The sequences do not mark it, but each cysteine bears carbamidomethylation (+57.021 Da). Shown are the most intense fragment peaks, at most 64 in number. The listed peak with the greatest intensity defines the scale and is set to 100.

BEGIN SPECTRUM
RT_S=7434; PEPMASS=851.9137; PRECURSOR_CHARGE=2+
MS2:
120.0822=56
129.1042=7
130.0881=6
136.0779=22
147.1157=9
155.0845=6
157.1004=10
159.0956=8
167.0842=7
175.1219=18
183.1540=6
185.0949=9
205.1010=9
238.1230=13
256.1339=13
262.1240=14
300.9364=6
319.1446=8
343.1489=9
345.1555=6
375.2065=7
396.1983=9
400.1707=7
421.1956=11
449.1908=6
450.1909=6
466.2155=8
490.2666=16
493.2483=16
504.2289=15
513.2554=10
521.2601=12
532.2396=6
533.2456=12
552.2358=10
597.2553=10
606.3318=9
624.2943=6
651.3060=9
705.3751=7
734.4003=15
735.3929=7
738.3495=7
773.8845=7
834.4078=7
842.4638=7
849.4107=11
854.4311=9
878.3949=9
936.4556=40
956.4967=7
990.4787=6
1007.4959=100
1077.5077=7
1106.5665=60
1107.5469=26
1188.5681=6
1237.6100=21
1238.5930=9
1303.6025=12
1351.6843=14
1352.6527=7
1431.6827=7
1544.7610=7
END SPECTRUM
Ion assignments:
ion	m/z
y1	175.1219
y4	490.2666
y6	734.4003
y7	849.4107
y8	936.4556
y9	1007.4959
y10	1106.5665
y11	1237.6100
b2	205.1010
b4	466.2155
b5	597.2553
y9-NH3	990.4787
b4-NH3	449.1908
int(FN)	262.1240
int(GFN)	319.1446
F immonium	120.0822
Best match: FGFNMVASDMISLDR (confidence 99%)
Mods: none
Monoisotopic mass: 1701.7855 Da
Mass error: +16.1 ppm
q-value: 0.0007
Source protein: N-acetylgalactosaminyltransferase 7 (GALNT7, Q86SF2)
Position in protein: 173-187
Neutral mass: 1701.813 Da
Termini: one end was not made by the enzyme

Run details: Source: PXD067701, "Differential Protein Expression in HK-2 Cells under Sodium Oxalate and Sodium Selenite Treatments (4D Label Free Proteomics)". Sample organism: Homo sapiens. Conditions of this sample: strain: HK-2; material: cells. The peptides come from proteins digested with trypsin. Fragmentation: HCD; instrument: Q Exactive.